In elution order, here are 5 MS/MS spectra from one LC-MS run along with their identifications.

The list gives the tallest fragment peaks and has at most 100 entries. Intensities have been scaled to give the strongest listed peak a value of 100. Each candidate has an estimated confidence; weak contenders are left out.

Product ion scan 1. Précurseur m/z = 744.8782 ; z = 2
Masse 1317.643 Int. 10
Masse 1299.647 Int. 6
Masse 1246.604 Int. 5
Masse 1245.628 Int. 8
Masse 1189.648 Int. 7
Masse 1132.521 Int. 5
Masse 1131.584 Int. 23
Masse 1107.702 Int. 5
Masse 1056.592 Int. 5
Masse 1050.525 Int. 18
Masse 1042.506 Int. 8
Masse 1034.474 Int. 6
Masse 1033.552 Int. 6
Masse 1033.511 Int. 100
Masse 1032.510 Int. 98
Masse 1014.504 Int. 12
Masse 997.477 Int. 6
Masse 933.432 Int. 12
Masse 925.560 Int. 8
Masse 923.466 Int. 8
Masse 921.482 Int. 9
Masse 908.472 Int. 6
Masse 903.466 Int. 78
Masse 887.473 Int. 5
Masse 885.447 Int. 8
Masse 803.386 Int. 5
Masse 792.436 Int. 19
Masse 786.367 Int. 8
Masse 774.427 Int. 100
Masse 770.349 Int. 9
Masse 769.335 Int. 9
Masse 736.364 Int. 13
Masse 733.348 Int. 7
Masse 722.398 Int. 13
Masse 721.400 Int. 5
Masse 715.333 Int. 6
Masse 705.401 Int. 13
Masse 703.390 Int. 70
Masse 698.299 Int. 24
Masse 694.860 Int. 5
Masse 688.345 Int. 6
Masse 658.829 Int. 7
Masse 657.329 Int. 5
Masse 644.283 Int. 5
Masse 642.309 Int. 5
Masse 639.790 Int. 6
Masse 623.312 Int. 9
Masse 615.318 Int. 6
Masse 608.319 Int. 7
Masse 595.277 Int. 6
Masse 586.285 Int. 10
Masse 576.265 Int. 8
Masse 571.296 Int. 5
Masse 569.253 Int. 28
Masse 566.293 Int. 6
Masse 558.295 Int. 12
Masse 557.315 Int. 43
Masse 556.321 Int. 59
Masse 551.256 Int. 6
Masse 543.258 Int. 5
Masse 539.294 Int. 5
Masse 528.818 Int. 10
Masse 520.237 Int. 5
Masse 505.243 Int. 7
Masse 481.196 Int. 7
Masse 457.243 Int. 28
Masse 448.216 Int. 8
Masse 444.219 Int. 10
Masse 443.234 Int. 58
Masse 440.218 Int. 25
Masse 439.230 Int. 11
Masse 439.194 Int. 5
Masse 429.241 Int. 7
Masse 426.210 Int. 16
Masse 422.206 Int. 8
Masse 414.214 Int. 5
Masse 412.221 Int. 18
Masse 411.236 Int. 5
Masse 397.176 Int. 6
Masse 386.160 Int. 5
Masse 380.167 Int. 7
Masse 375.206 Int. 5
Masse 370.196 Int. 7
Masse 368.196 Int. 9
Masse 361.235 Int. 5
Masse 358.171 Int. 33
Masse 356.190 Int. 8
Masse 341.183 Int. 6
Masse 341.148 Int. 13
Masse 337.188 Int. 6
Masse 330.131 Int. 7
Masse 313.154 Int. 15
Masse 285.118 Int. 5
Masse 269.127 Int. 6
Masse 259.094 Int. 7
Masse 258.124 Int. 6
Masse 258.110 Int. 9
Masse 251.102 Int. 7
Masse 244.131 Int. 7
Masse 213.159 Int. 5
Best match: TAANVEEAFINT(-h2o)AR [85%]
Assigned peaks: 1033.511 = y9 M+1 | 774.427 = y7 | 1032.510 = y9 | 903.466 = y8 | 703.390 = y6 | 556.321 = y5 | 443.234 = y4 | 358.171 = b4 | 457.243 = b5 | 569.253 = b6-NH3 | 440.218 = b5-NH3 | 698.299 = b7-NH3 | 1131.584 = y10 | 426.210 = y4-NH3 | 341.148 = b4-NH3 | 736.364 = parent-NH3^2+ | 933.432 = b9 | 1014.504 = y9-H2O | 439.230 = b5-H2O | 586.285 = b6 | 623.312 = y11^2+ | 769.335 = b8-NH3 | 885.447 = y8-H2O | 786.367 = b8 | 1245.628 = y11 | 330.131 = internal EEA | 259.094 = internal EE | 658.829 = y12^2+ | 244.131 = b3 | 715.333 = b7 | 566.293 = y10^2+ | 269.127 = internal NT(-h2o)A | 1299.647 = y12-NH3 | 375.206 = internal FIN | 539.294 = y5-NH3

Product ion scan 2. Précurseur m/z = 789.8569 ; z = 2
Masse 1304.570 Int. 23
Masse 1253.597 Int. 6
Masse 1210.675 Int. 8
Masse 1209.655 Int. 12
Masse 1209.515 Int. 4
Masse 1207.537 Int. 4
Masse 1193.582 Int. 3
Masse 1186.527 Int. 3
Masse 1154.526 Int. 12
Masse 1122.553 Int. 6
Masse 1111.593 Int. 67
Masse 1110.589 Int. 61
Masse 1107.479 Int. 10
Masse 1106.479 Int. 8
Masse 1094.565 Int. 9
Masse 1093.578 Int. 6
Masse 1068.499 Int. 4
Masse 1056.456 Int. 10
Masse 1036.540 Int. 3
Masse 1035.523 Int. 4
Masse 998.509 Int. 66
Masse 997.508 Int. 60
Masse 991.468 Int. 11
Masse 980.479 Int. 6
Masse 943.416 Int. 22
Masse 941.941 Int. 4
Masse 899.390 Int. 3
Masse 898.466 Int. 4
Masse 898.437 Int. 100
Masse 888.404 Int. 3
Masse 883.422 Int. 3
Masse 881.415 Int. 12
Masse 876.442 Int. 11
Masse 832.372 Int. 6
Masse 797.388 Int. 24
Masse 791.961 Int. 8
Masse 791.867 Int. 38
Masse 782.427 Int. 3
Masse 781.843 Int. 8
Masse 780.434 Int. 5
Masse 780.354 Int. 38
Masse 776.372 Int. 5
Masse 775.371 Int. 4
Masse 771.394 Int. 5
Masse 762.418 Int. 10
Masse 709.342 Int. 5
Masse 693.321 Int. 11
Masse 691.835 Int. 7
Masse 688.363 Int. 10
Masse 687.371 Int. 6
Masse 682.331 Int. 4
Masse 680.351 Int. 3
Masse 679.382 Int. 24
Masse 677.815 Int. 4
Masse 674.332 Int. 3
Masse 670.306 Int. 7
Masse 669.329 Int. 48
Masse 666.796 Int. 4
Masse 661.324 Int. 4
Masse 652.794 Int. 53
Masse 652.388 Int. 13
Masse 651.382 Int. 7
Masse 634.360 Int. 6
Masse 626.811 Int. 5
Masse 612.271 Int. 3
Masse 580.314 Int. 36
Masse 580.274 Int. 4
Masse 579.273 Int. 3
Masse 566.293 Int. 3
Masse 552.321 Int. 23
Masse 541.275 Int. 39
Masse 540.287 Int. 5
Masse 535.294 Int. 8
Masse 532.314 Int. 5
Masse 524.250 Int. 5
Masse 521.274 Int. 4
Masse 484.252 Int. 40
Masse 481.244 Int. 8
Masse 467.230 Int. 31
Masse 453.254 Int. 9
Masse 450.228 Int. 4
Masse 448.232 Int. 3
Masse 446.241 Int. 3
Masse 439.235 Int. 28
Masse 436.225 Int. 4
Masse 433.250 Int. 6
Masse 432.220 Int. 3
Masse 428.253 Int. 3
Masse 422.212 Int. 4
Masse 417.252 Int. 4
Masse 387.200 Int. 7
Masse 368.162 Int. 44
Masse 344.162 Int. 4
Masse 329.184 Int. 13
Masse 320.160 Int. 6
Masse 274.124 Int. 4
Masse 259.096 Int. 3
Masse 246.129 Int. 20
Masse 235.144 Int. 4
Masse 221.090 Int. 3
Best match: C(cam)LPTYYSNMC(cam)LR via the M+1 peak [90%]
Assigned peaks: 652.794 = y10^2+ | 780.354 = y6 | 1304.570 = y10 | 943.416 = y7 | 246.129 = a2 | 693.321 = y5 | 1107.479 = y8 M+1 | 1106.479 = y8 | 709.342 = y11^2+ | 274.124 = b2 | 580.274 = y4 M+1 | 1207.537 = y9 | 579.273 = y4 | 448.232 = y3

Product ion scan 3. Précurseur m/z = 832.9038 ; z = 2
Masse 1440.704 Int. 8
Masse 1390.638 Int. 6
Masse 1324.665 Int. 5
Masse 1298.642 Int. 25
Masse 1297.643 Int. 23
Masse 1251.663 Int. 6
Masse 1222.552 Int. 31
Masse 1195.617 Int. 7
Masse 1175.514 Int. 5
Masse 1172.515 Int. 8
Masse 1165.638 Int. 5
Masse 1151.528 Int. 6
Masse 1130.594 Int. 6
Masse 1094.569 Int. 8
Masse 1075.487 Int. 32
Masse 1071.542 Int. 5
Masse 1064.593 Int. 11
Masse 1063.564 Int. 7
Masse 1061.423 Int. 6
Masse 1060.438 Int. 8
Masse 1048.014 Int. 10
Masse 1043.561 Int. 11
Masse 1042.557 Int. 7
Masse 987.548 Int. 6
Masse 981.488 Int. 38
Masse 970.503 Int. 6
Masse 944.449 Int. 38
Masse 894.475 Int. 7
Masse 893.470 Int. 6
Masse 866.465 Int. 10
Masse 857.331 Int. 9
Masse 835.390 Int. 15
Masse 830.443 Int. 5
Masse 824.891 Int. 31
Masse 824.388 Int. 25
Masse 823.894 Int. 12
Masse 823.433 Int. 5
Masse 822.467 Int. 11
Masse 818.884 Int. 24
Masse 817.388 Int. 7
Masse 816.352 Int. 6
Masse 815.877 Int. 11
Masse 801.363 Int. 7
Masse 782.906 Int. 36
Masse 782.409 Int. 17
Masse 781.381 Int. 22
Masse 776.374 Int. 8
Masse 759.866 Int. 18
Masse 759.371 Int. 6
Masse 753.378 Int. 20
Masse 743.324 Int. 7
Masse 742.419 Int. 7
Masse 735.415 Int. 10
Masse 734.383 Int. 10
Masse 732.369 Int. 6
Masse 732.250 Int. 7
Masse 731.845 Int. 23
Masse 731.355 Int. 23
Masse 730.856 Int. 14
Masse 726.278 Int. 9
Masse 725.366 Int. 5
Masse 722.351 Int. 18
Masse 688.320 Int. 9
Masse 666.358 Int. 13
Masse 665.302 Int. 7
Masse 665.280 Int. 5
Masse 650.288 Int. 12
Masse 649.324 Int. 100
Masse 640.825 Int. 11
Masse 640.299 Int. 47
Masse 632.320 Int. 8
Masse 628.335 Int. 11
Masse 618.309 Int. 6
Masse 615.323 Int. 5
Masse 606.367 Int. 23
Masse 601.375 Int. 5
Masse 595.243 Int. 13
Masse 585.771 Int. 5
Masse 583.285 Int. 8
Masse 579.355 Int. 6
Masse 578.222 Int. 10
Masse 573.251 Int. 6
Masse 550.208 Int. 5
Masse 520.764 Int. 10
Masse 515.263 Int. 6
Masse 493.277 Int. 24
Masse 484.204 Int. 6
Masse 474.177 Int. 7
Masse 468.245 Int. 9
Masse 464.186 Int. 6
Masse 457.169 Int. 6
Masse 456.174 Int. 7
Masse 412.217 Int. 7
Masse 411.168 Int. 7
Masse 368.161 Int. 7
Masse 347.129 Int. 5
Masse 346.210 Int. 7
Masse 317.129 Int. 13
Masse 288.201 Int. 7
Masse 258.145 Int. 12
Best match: FGYPENSIELFAQK + a sodium ion in place of a proton (+21.982 Da) (site open) [90%]
Assigned peaks: 649.324 = y11^2+ | 824.891 = parent-NH3^2+ M+1 | 824.388 = parent-NH3^2+ | 1298.642 = y11 M+1 | 493.277 = y4 | 1297.643 = y11 | 731.355 = y12^2+ M+1 | 606.367 = y5 | 722.351 = y12-NH3^2+ | 730.856 = y12^2+ | 258.145 = y2-NH3 | 823.894 = parent-H2O^2+ | 1172.515 = b10 | 368.161 = b3 | 346.210 = y3 | 759.371 = y13^2+ | 1390.638 = b12 | 1071.542 = y9

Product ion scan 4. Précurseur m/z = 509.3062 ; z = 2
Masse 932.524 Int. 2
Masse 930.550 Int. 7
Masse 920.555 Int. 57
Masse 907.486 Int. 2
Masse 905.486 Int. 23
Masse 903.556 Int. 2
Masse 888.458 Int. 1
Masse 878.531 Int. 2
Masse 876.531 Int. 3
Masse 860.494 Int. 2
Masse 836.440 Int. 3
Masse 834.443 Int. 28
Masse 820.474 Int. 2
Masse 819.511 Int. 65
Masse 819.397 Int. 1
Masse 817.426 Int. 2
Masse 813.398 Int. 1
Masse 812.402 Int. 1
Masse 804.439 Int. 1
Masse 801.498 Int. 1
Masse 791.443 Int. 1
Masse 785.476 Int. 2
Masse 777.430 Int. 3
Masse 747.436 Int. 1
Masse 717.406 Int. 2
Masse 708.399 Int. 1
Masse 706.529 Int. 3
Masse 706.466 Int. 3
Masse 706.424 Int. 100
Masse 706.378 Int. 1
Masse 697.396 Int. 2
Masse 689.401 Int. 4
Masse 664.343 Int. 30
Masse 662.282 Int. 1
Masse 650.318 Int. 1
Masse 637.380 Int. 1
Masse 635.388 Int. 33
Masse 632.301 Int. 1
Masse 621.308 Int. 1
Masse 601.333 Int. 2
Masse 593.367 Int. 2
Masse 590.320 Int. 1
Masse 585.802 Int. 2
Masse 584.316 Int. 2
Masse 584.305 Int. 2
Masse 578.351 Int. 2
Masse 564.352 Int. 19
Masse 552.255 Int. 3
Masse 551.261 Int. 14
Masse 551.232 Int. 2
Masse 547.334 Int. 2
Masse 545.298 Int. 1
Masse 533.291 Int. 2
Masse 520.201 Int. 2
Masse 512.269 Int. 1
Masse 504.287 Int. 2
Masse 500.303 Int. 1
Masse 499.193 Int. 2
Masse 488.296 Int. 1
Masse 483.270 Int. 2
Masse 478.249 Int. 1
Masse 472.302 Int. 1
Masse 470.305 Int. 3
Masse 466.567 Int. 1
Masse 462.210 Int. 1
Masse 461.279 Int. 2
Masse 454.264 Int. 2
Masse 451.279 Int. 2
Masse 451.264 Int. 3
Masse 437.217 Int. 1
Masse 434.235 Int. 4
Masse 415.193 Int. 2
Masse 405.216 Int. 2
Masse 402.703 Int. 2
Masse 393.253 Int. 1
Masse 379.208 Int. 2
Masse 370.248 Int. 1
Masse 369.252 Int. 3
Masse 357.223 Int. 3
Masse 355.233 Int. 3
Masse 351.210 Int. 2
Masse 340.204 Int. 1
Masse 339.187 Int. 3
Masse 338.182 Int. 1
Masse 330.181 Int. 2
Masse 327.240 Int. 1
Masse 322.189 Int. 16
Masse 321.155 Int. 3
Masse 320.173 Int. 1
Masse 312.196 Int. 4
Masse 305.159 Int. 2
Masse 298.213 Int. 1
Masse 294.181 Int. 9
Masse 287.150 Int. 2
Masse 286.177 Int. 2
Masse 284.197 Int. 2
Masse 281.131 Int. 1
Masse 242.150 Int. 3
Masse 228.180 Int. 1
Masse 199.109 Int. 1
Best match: PTIAAIIYR [99%]
Assigned peaks: 706.424 = y6 | 819.511 = y7 | 920.555 = y8 | 635.388 = y5 | 564.352 = y4 | 294.181 = b3-H2O | 689.401 = y6-NH3 | 312.196 = b3 | 434.235 = y3-NH3 | 451.264 = y3 | 369.252 = internal IAAI | 321.155 = y2-NH3 | 461.279 = internal AIIY | 547.334 = y4-NH3 | 286.177 = internal TIA | 454.264 = b5 | 284.197 = a3 | 199.109 = b2 | 320.173 = y2-H2O | 500.303 = parent-H2O^2+ | 338.182 = y2 | 298.213 = internal AII

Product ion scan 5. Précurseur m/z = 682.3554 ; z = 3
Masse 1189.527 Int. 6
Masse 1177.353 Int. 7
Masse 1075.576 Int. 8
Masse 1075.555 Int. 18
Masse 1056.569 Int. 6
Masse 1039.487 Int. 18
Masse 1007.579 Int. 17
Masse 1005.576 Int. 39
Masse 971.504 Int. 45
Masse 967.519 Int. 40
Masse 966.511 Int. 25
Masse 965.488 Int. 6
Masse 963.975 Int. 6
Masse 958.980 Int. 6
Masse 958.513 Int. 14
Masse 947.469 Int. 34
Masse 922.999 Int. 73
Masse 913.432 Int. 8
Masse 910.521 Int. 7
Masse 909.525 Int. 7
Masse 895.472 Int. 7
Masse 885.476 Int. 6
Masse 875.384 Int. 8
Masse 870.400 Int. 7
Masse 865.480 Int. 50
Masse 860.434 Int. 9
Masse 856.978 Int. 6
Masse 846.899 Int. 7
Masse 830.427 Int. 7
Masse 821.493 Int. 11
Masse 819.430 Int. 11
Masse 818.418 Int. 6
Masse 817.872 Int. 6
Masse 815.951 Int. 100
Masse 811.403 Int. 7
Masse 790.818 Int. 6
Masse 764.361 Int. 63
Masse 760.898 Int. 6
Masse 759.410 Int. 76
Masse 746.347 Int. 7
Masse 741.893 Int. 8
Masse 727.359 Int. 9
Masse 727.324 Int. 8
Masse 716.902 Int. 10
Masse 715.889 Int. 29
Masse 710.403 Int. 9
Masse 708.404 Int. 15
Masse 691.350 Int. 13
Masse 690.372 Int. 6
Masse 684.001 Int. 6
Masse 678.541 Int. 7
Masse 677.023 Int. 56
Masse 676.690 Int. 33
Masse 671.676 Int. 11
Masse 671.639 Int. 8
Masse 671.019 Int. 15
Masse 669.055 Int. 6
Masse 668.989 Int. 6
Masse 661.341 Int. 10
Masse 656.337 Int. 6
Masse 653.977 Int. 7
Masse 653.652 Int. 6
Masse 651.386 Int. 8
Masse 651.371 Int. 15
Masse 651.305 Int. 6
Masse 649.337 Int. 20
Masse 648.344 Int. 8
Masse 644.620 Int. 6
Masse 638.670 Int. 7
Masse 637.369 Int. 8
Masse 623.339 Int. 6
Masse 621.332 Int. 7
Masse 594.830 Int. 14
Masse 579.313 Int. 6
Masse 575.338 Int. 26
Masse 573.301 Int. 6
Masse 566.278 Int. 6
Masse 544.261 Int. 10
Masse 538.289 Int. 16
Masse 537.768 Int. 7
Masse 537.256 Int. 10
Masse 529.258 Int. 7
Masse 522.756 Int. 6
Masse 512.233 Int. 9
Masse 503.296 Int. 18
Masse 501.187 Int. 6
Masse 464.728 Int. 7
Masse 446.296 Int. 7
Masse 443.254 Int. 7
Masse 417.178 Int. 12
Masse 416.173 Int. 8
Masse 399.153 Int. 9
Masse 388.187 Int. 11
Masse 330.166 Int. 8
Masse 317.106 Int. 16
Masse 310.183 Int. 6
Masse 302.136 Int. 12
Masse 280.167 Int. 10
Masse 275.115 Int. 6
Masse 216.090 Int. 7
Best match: HTPEALDFQPSLAYSLVR via the M+1 peak [85%]
Assigned peaks: 764.361 = b7 | 1005.576 = y9 | 649.337 = b6 | 1039.487 = b9 | 503.296 = y9^2+ | 708.404 = y6 | 821.493 = y7 | 637.369 = y5 | 746.347 = b7-H2O | 310.183 = y5-H2O^2+

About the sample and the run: Biological source: Adineta vaga. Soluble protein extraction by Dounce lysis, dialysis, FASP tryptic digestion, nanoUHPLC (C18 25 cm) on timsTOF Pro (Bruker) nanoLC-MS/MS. Recorded for this sample: material: whole animal soluble protein extract. Digested with trypsin. These spectra were measured on timsTOF Pro.